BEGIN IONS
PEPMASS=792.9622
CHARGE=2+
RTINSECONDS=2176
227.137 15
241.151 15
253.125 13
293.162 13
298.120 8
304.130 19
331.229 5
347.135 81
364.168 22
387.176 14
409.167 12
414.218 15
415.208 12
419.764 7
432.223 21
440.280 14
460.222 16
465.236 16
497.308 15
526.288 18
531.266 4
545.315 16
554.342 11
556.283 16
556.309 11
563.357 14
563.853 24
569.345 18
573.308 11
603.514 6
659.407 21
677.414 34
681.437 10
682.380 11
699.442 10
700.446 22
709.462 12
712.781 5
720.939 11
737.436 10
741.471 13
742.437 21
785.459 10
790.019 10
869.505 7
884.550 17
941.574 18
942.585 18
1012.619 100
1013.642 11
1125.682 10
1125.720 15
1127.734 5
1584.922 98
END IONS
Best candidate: TMNLIAGGKPLASALK 0.99
Modifications: none | Molecular formula: C70H125N19O20S | Matched intensity: 48% | Order not fixed by the main ion series: M2-N3, G8-K9, P10-S13, A14-K16
Ion assignments: 1012.62 is y11+ | 1584.92 is precursor+ | 347.14 is b3+ | 742.44 is y15++ | 941.57 is y10+ | 942.59 is y10+ M+1 | 884.55 is y9+ | 460.22 is b4+ | 556.28 is b5-NH3+ | 545.32 is a5+ | 563.36 is y12++ | 573.31 is b5+ | 554.34 is y12-H2O++ | 681.44 is y7-H2O+ | 699.44 is y7+ | 1125.68 is y12+ | 331.23 is y3+

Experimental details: The sample was prepared from Caulobacter vibrioides NA1000. The sample was digested using trypsin. Mass spectrometer used: timsTOF Pro.